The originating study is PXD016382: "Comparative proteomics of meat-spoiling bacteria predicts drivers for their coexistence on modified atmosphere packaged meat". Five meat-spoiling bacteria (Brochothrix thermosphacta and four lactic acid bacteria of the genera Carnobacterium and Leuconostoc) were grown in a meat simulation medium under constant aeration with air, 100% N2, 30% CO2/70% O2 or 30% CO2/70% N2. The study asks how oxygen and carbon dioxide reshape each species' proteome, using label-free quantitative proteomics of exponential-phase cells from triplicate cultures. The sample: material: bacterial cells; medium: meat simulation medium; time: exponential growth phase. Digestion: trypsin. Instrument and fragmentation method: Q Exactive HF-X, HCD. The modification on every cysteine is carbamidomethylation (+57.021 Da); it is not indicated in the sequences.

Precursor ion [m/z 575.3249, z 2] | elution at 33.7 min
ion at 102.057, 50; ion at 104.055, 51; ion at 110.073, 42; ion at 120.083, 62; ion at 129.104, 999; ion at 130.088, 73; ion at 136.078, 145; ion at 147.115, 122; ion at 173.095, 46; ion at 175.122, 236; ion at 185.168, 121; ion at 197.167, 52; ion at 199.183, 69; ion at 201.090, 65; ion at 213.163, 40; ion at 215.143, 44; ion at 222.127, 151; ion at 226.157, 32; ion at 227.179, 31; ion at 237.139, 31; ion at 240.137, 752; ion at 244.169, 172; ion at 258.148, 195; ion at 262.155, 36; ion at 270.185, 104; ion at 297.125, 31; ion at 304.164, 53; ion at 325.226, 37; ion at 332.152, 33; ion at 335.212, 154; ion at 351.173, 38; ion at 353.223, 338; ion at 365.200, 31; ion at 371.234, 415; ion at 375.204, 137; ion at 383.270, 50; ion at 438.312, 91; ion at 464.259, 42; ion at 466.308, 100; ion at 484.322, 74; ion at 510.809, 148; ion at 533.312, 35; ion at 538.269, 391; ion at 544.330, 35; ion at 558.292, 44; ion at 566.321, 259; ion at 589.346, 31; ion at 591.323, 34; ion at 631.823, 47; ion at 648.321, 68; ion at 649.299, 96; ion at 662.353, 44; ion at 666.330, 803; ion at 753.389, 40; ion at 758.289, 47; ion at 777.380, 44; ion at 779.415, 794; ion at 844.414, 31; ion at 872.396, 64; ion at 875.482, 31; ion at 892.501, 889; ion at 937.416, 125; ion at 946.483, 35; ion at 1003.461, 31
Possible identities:
* EKLIQYAER (0.99)
PTMs: none
Formula: C51H84N14O16
Error: +14.1 ppm
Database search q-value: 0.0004
Observed mass: 1148.635 Da
Order not fixed by the main ion series: E1-K2
Peak labels: {"a1": 102.057, "imm. Y": 136.078, "internal AE-CO": 173.095, "y1": 175.122, "internal LI-CO": 199.183, "internal AE": 201.090, "internal LI": 227.179, "b2-H2O": 240.137, "b2": 258.148, "y2": 304.164, "b3-H2O": 353.223, "b3": 371.234, "y3": 375.204, "b4-H2O": 466.308, "b4": 484.322, "y4": 538.269, "parent-H2O++": 566.321, "y5-H2O": 648.321, "y5-NH3": 649.299, "y5": 666.330, "y6": 779.415, "y7-NH3": 875.482, "y7": 892.501}